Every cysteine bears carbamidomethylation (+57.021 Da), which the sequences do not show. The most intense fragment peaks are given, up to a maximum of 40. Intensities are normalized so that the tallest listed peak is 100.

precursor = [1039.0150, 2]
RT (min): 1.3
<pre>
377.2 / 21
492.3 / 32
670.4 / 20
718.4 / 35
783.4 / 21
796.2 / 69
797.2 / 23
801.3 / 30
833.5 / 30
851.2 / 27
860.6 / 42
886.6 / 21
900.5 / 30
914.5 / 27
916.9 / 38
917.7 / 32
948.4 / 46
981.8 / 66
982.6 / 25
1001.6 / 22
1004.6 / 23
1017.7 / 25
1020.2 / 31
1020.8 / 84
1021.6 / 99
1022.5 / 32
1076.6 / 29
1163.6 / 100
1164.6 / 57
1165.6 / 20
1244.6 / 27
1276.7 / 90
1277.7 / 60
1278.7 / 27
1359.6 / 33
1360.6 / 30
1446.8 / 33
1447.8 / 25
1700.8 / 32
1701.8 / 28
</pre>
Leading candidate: DEIEGSGILSKDDIIDVMK
Match probability: 99%
Could also be: none found
PTMs: none
Chemical formula: C88H149N21O34S
Calculated mass: 2076.0297 Da
Matched intensity: 69%
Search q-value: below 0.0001
Measured neutral mass: 2076.015 Da
Marked peaks: 377.2 (y3); 492.3 (y4); 670.4 (b7-H2O); 718.4 (y6); 783.4 (b8-H2O); 796.2 (y15++); 801.3 (b8); 833.5 (y7); 851.2 (b16++); 860.6 (y16++); 900.5 (b17++); 914.5 (b9); 916.9 (y17++); 948.4 (y8); 981.8 (y18++); 1001.6 (b10); 1076.6 (y9); 1163.6 (y10); 1164.6 (y10 iso1); 1244.6 (b12); 1276.7 (y11); 1277.7 (y11 iso1); 1359.6 (b13); 1360.6 (b13 iso1); 1446.8 (y13); 1447.8 (y13 iso1); 1700.8 (b16)

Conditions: The enzyme used for digestion was trypsin. Analysis was carried out on LTQ Orbitrap Velos. MS2 resolution: low (0.5 m/z tolerance).